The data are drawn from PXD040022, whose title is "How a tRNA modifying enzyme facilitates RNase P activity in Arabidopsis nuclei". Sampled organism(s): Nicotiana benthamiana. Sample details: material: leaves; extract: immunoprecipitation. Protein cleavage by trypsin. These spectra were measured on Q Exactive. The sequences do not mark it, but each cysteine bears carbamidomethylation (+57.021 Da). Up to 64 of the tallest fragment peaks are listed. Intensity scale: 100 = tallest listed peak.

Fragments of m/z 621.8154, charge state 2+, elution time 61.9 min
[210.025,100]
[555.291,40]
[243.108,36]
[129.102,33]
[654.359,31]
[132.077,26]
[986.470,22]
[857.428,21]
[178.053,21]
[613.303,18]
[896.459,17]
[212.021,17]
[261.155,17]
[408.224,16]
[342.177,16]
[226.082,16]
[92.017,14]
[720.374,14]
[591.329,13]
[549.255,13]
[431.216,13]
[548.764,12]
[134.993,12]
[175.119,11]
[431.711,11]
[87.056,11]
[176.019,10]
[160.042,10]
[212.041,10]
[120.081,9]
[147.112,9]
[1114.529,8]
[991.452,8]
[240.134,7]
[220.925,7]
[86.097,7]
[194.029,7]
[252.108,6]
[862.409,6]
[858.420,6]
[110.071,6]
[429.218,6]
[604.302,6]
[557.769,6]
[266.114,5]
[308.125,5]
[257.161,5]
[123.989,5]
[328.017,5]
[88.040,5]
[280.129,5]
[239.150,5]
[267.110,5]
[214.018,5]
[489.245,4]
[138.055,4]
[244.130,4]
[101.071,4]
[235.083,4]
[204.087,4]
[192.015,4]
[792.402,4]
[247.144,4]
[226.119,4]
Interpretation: KQEHEAMLTR [confident, 99%]
Formula: C51H87N17O17S | Mass error: -1.9 ppm | Share of listed intensity explained: 22% | Bonds covered: 6 of 9 | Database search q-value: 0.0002 | Neutral mass: 1241.616 Da | Order not fixed by the main ion series: A6-T9
Fragment assignments: [(175.119, "y1+"), (591.329, "y5+"), (720.374, "y6+"), (857.428, "y7+"), (429.218, "y7++"), (986.470, "y8+"), (1114.529, "y9+"), (557.769, "y9++"), (257.161, "b2+"), (548.764, "y9-H2O++"), (549.255, "y9-NH3++"), (239.150, "b2-H2O+"), (240.134, "b2-NH3+"), (613.303, "precursor-NH3++"), (86.097, "L/I immonium"), (101.071, "Q immonium"), (110.071, "H immonium")]